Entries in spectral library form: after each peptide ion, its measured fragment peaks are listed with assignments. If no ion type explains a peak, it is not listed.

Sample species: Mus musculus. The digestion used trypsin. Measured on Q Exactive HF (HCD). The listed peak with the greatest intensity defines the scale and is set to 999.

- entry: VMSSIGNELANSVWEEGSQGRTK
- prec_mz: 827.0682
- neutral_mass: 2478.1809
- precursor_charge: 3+
m/z (Th),Relative intensity,Annotation
102.055,107,E immonium
104.053,116,M immonium
129.102,440,y1-H2O
130.086,221,y1-NH3
147.113,413,y1
173.129,180,internal SI-CO
201.124,184,internal SI
203.121,999,a2
231.115,444,b2
244.093,147,internal NE
301.114,129,internal GNE
387.169,140,b4-H2O
461.283,115,y4
733.394,230,y7
774.879,193,y14++
775.378,204,y14++ 13C
831.420,222,y15++
862.434,301,y8
952.972,187,y17++
972.959,135,y18-NH3++
973.458,236,y9-H2O
981.470,759,y18++
991.488,225,y9
1038.008,167,y19++
1038.505,268,y19++ 13C
1081.546,126,y20++
1116.550,140,b11
1125.056,402,y21++
1125.549,665,y21++ 13C
1167.035,113,b22++
1177.558,434,y10
1276.647,114,y11
1477.703,122,y13
1548.740,166,y14
How sure: high, 99%

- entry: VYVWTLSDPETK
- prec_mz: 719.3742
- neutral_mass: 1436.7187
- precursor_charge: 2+
m/z (Th),Relative intensity,Annotation
102.056,86,E immonium
129.102,397,y1-H2O
130.086,217,y1-NH3
136.076,494,Y immonium
147.113,418,y1
159.092,174,W immonium
173.128,105,internal LS-CO
187.144,77,internal TL-CO
201.123,112,internal LS
215.139,100,internal TL
230.150,67,y2-H2O
235.144,601,a2
248.160,266,y2
258.161,77,internal VW-CO
263.139,999,b2
286.157,74,internal VW
362.207,151,b3
474.255,773,y4
589.285,63,y5
676.312,220,y6
710.365,192,parent-H2O++
789.399,231,y7
890.445,470,y8
964.480,77,b8
1076.523,513,y9
1175.587,201,y10
How sure: fairly high, 90%

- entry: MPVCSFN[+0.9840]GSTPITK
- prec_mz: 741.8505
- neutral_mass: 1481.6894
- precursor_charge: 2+
m/z (Th),Relative intensity,Annotation
104.053,466,M immonium
120.081,203,F immonium
129.102,320,y1-H2O
130.086,237,y1-NH3
147.113,473,y1
169.134,496,internal PV-CO
183.150,94,internal PI-CO
197.128,298,internal PV
201.105,360,a2
203.085,77,internal VC
211.144,87,internal PI
229.100,323,b2
230.150,101,y2-H2O
248.160,418,y2
300.137,431,internal PVC
310.157,69,b3-H2O
312.191,93,internal TPI
328.169,888,b3
387.171,160,internal PVCS
431.176,268,b4
458.297,830,y4
500.199,76,b5-H2O
518.210,79,b5
559.346,110,y5
646.375,83,y6
676.331,605,y13++
703.399,540,y7
780.306,68,b7
818.424,854,y8
965.498,371,y9
1007.403,92,b10-H2O
1052.523,379,y10
1137.519,94,y11-H2O
1155.536,999,y11
1254.610,396,y12
1351.655,122,y13
How sure: high, 99%

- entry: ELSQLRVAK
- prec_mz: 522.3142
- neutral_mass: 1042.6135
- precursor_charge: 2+
m/z (Th),Relative intensity,Annotation
101.071,68,Q immonium
102.055,100,a1
129.102,411,y1-H2O
130.086,303,y1-NH3
147.113,411,y1
200.141,57,y2-H2O
201.125,53,y2-NH3
215.139,957,a2
216.098,89,internal SQ
218.150,175,y2
225.123,145,b2-H2O
243.133,171,b2
312.154,71,b3-H2O
317.220,46,y3
329.183,42,internal LSQ
355.204,95,b6-H2O++
401.251,333,y7++
440.217,45,b4-H2O
457.794,147,y8++
473.320,168,y4
513.309,623,parent-H2O++
586.405,270,y5
697.439,56,y6-NH3
709.404,117,b6-H2O
714.462,208,y6
727.409,59,b6
783.483,43,y7-H2O
784.469,94,y7-NH3
798.486,41,a7
801.494,999,y7
808.467,90,b7-H2O
826.480,56,b7
869.523,50,a8
879.508,127,b8-H2O
897.518,155,b8
How sure: high, 99%

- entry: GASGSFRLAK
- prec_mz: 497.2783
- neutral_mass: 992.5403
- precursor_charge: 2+
m/z (Th),Relative intensity,Annotation
101.072,761,a2
120.081,113,F immonium
129.066,665,b2
129.102,505,y1-H2O
130.087,405,y1-NH3
145.061,102,internal SG
147.113,568,y1
198.087,81,b3-H2O
200.139,69,y2-H2O
201.123,145,y2-NH3
216.098,174,b3
218.150,132,y2
255.111,60,b4-H2O
361.222,85,y6++
389.732,248,y7++
424.243,202,y8-H2O++
433.249,999,y8++
468.767,179,y9++
487.335,86,y4
488.273,212,parent-H2O++
634.406,227,y5
663.322,106,b7
721.439,310,y6
748.415,71,a8
761.433,71,y7-NH3
776.408,95,b8
778.457,663,y7
865.489,975,y8
How sure: high, 99%